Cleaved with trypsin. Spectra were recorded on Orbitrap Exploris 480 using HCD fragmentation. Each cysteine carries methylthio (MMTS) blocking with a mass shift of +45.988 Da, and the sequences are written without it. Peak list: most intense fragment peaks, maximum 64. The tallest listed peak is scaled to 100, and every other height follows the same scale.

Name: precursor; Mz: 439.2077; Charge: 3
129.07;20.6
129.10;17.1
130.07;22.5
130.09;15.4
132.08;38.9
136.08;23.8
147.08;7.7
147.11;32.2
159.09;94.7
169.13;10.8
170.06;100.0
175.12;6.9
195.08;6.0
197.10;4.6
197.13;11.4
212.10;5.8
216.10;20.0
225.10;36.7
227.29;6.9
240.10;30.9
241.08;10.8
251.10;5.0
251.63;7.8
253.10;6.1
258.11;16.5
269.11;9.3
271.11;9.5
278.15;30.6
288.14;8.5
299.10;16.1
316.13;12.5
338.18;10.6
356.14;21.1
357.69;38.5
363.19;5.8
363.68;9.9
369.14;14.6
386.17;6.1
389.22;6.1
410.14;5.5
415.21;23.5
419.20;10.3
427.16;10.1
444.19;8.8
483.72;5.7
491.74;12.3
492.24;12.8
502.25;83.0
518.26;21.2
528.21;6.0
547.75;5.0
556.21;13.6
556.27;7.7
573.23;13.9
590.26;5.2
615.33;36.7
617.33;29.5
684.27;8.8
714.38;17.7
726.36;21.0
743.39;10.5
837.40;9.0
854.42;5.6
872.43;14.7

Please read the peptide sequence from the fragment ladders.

Precursor m/z 439.2077 at 3+ works out to 1314.601 Da neutral mass.

The y ladder begins at 19.018 (water plus a proton) and is read from the C-terminus:
y1 147.11: +128.09 = K
y2 278.15: +131.04 = M
y3 415.21: +137.06 = H
y4 502.25: +87.04 = S
y5 615.33: +113.08 = L/I
y6 743.39: +128.06 = Q
y7 872.43: +129.04 = E
From the last y ion to the whole peptide (MH+): 443.18 = residues not identified by this step

Series: b; read from: N-terminus; start: a proton (1.007):
b2 316.13: +315.12 = maybe E + W; order not shown
b3 444.19: +128.06 = Q
b4 573.23: +129.04 = E

Reading, N- to C-terminus: <315.12>QEQLSHMK (unresolved stretches are given as masses). Each L may be isoleucine.

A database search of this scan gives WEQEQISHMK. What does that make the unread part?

Gap 315.12 -> WE (315.122)
The peptide's calculated mass is 1314.603 Da.

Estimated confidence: firm
Peak annotations: 129.10 is y1-H2O, 130.09 is y1-NH3, 147.11 is y1, 159.09 is imm(W), 197.10 is internal SH-CO, 225.10 is internal SH, 240.10 is internal EQ-H2O, 251.63 is y4²⁺, 258.11 is internal EQ, 269.11 is internal HM, 278.15 is y2, 288.14 is a2, 316.13 is b2, 338.18 is internal ISH, 356.14 is internal SHM, 363.19 is y6-H2O²⁺, 363.68 is y6-NH3²⁺, 386.17 is internal QEQ, 415.21 is y3, 427.16 is b3-NH3, 444.19 is b3, 491.74 is y8-H2O²⁺, 492.24 is y8-NH3²⁺, 502.25 is y4, 556.21 is b4-NH3, 556.27 is y9-H2O²⁺, 573.23 is b4, 615.33 is y5, 684.27 is b5-NH3, 726.36 is y6-NH3, 743.39 is y6, 854.42 is y7-H2O, 872.43 is y7